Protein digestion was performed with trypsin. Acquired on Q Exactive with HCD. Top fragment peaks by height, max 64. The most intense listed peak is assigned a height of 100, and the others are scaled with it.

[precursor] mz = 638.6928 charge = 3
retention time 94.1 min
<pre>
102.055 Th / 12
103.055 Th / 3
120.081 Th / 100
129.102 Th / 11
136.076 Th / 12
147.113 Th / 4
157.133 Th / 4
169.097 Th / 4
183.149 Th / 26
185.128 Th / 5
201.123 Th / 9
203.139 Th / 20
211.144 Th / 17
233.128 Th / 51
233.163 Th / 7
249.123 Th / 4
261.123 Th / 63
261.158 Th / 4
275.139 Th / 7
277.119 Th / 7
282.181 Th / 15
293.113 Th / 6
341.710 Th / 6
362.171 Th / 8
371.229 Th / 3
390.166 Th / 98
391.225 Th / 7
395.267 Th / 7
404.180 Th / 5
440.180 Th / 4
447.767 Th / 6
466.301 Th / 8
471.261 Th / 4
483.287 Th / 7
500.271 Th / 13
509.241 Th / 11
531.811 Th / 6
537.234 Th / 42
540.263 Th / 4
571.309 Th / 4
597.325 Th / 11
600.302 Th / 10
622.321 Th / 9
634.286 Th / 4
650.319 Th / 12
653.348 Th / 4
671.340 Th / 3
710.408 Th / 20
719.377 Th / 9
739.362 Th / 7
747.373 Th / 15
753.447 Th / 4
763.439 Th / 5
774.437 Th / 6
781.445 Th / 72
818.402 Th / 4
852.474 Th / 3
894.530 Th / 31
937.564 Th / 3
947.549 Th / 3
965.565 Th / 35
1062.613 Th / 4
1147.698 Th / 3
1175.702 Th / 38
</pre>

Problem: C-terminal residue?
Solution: A, alanine.

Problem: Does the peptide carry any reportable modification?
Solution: No reportable modification.

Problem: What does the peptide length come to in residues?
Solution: A total of 17 residues.

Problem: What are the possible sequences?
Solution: {"KLEEPIALAPIPYEFIA": "near certain, 99%"}

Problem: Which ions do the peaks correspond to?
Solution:
ion	m/z
imm(F)	120.081
PYE internal	390.166
b7	781.445
PY internal	261.123
PY-CO internal	233.128
PYEF internal	537.234
b11	1175.702
b9	965.565
b8	894.530
PI-CO internal	183.149
y2	203.139
b6	710.408
PI internal	211.144
PIPYEF internal	747.373
PIA internal	282.181
b4	500.271
imm(Y)	136.076
PYEFI internal	650.319
imm(E)	102.055
b5	597.325
PIPYE internal	600.302
PIALA internal	466.301
b7^2	391.225
PIAL internal	395.267
b9^2	483.287
y6	739.362
EF internal	277.119
FI-CO internal	233.163
b10^2	531.811
YE internal	293.113
b8^2	447.767
y2-H2O	185.128
b7-H2O	763.439
a7	753.447
FI internal	261.158
YEF internal	440.180
AP internal	169.097
EF-CO internal	249.123
PIPY internal	471.261
b10	1062.613
b9-H2O	947.549
b3	371.229